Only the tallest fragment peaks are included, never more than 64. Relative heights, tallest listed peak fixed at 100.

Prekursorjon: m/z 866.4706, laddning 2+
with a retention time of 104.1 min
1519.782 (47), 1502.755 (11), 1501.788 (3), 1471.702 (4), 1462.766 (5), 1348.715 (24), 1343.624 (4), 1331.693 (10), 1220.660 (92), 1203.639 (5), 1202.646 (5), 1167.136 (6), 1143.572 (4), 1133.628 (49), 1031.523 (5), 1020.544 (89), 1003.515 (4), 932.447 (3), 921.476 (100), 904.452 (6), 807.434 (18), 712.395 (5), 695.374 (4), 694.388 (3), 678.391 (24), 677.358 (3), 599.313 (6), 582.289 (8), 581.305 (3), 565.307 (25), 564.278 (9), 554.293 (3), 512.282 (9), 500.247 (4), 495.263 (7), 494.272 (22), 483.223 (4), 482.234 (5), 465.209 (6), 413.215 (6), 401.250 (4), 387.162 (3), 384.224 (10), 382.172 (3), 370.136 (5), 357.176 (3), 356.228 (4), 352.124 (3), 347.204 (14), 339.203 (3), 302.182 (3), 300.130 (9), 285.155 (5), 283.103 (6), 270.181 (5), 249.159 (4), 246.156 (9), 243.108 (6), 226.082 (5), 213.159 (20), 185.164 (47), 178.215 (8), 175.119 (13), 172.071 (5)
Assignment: VIGNQSLVNELAFTAR [confident]
Chemical formula: C76H126N22O24 | Monoisotopic mass: 1730.9315 Da | Precursor mass error: -2.8 ppm | Bonds covered: 14 of 15
Matched peaks: 172.07 is internal-GN, 175.12 is y1, 185.16 is a2, 213.16 is b2, 243.11 is internal-NQ, 246.16 is y2, 270.18 is b3, 285.16 is internal-IGN, 300.13 is internal-GNQ, 347.20 is y3, 356.23 is a4, 357.18 is internal-NEL, 384.22 is b4, 387.16 is internal-GNQS, 413.22 is internal-IGNQ, 494.27 is y4, 512.28 is b5, 565.31 is y5, 581.31 is b6-H2O, 582.29 is b6-NH3, 599.31 is b6, 678.39 is y6, 694.39 is b7-H2O, 695.37 is b7-NH3, 712.40 is b7, 807.43 is y7, 904.45 is y8-NH3, 921.48 is y8, 1003.52 is y9-NH3, 1020.54 is y9, 1133.63 is y10, 1202.65 is y11-H2O, 1203.64 is y11-NH3, 1220.66 is y11, 1331.69 is y12-NH3, 1348.72 is y12, 1462.77 is y13, 1502.76 is y14-NH3, 1519.78 is y14

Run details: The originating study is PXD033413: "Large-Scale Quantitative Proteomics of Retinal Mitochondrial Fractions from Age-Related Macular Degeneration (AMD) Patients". Source organism: Homo sapiens. Sample conditions: material: retinal pigment epithelium, organelle-enriched fraction; clinical group: early AMD (Minnesota Grading System stage 2). Peptides were generated by digestion with trypsin. Spectrometer: Orbitrap Fusion Lumos.